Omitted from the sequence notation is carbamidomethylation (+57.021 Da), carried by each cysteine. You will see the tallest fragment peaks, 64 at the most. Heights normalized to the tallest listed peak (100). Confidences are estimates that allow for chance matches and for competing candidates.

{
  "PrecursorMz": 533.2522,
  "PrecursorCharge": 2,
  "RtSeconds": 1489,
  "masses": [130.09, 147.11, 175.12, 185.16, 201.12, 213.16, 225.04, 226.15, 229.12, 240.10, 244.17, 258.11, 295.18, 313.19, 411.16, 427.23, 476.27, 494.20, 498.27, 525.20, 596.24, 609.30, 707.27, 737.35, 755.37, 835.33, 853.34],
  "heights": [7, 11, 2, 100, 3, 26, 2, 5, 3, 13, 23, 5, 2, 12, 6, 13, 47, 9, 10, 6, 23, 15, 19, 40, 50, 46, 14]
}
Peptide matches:
#1 LVEQANS[Phospho]PK: very high, 99%
Monoisotopic mass: 1064.4903 Da
Precursor mass error: -0.5 ppm
Intensity explained: 77%
Backbone bonds with an ion: 6 of 8
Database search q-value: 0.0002
Protein match: Pre-mRNA-splicing factor SLU7 (SLU7, O95391)
Residues: 209-217
Observed mass: 1064.490 Da
Order not fixed by the main ion series: L1-V2, E3-Q4
Marked peaks: 130.09 y1-NH3+, 147.11 y1+, 185.16 a2+, 201.12 int(VE-CO), 213.16 b2+, 226.15 y2-H2O+, 229.12 int(VE), 240.10 int(EQ-H2O), 244.17 y2+, 258.11 int(EQ), 313.19 y3-H3PO4+, 411.16 y3+, 427.23 y4-H3PO4+, 498.27 y5-H3PO4+, 525.20 y4+, 596.24 y5+, 707.27 y6-NH3+, 755.37 y7-H3PO4+, 835.33 y7-H2O+, 853.34 y7+

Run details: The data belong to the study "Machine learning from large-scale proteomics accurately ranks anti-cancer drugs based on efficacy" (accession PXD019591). Sampled organism(s): Homo sapiens. Recorded for this sample: material: cancer cell line. Protein digestion was performed with trypsin. Source instrument: Q Exactive Plus.